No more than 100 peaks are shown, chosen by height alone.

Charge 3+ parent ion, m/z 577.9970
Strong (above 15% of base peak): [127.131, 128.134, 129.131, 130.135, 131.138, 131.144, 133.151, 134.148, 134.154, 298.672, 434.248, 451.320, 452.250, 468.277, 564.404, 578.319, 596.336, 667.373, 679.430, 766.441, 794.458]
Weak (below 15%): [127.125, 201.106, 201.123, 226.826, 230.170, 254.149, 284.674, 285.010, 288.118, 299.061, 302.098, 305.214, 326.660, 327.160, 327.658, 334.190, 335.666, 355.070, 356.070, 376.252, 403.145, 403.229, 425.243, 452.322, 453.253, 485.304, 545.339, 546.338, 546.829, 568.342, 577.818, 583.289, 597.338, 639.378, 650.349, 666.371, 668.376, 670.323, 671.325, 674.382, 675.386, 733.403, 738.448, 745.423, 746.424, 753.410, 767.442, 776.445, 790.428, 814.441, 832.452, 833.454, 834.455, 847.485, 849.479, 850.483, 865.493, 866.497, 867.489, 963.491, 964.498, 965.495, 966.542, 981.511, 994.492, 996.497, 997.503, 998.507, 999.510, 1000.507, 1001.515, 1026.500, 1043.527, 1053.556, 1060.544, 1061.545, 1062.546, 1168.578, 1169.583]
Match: (tmtpro)-YQAVTADDIK(tmtpro)
Confidence: 99%
Mods: a TMTpro tag on the N-terminus and a TMTpro tag on K10
Molecular formula: C65[13C]14H128N14[15N]4O24
Precursor error: -0.5 ppm
Intensity explained: 63%
Cleavages seen: 9 of 9
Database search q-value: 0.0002
Precursor neutral mass: 1730.969 Da
Order taken from the database: none
Peaks accounted for: reporter ion (127.125) | reporter ion (127.131) | reporter ion (128.134) | reporter ion (129.131) | reporter ion (130.135) | reporter ion (131.138) | reporter ion (131.144) | reporter ion (133.151) | reporter ion (134.148) | reporter ion (134.154) | int. VT (201.123) | int. TAD (288.118) | int. ADD (302.098) | intact tag (305.214) | int. TADD (403.145) | y1 (451.320) | y1 13C (452.322) | b1 (468.277) | y2 (564.404) | a2 (568.342) | b2 (596.336) | b2 13C (597.338) | a3 (639.378) | b3-NH3 (650.349) | b3 (667.373) | b3 13C (668.376) | y3 (679.430) | a4 (738.448) | b4 (766.441) | b4 13C (767.442) | y4-H2O (776.445) | y4 (794.458) | y5-H2O (847.485) | b5-H2O (849.479) | b5-H2O 13C (850.483) | y5 (865.493) | p^2 (866.497) | b5 (867.489) | y6 (966.542) | b7 (1053.556) | b8 (1168.578) | b8 13C (1169.583)
Looks chimeric with: (tmtpro)-M(ox)MSPMSAEATVVR, charge 3, m/z 577.29; its peaks: y5 (545.339) | b2 (583.289) | b3 (670.323) | y6 (674.382) | y7 (745.423) | y8 (832.452) | y9 (963.491) | y10 (1060.544)

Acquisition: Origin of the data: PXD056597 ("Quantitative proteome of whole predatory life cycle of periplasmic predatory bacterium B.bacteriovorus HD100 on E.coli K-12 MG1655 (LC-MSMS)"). Origin (species): Bdellovibrio bacteriovorus HD100. Recorded for this sample: strain: HD100 and K-12 MG1655; material: cell pellet; genotype: wild type; medium: Ca/HEPES buffer. The enzyme used for digestion was trypsin. Instrument used: Orbitrap Fusion Lumos.